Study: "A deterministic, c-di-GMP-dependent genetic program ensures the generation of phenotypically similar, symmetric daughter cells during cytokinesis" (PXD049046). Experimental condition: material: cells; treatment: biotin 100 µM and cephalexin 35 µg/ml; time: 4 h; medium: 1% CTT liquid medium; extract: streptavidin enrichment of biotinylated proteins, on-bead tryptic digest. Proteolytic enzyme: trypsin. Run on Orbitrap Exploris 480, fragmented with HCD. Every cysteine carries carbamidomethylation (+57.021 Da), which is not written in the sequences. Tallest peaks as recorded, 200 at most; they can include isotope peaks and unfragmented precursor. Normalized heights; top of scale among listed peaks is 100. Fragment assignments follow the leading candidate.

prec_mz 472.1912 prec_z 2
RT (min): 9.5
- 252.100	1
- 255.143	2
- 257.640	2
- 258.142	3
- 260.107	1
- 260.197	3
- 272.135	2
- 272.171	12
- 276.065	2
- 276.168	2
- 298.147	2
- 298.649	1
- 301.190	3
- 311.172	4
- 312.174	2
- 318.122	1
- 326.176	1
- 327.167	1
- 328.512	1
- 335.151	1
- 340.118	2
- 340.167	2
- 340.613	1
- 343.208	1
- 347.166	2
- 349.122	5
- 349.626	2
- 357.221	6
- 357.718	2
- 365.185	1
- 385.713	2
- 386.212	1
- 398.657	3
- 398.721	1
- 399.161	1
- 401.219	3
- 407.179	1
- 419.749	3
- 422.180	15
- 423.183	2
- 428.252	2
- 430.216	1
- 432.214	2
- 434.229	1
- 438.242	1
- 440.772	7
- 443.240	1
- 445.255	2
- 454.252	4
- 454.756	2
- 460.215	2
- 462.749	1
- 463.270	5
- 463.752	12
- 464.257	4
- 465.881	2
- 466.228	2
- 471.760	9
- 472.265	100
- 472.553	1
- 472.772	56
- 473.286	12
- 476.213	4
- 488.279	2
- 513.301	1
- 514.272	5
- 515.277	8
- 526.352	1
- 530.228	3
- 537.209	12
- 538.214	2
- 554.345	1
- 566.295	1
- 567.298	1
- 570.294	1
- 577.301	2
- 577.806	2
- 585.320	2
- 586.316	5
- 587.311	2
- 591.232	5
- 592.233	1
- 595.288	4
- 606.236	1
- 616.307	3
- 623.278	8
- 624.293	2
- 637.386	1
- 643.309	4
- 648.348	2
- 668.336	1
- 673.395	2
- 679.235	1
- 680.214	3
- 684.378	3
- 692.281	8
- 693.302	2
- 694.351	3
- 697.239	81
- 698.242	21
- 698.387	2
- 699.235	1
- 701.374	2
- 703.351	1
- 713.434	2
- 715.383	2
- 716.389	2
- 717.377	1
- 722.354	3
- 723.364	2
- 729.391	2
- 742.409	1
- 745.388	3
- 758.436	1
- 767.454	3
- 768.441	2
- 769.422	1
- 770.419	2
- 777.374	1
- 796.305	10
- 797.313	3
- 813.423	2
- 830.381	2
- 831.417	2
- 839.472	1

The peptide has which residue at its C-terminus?
It is arginine (R).

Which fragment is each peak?
260.107 → y4-H2O 2+
318.122 → y2-NH3
335.151 → y2
340.118 → y5-H2O 2+
340.613 → y5-NH3 2+
349.122 → y5 2+
349.626 → y5 2+ isotope
398.657 → y6 2+
399.161 → y6 2+ isotope
407.179 → b3
422.180 → y3
423.183 → y3 isotope
537.209 → y4
538.214 → y4 isotope
591.232 → b5-H2O
592.233 → b5-H2O isotope
679.235 → y5-H2O
680.214 → y5-NH3
697.239 → y5
698.242 → y5 isotope
796.305 → y6
797.313 → y6 isotope

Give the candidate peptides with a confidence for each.
FVCDSCR
Assignment confidence: almost certain, 99%

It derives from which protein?
Adventurous gliding motility protein GltJ (gltJ, A0ABF7PKW3), residues 3 to 9; the same sequence is also encoded elsewhere (other genes: 2).

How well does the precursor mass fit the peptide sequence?
Theoretical m/z = 472.1917, thus error = -1.0 ppm.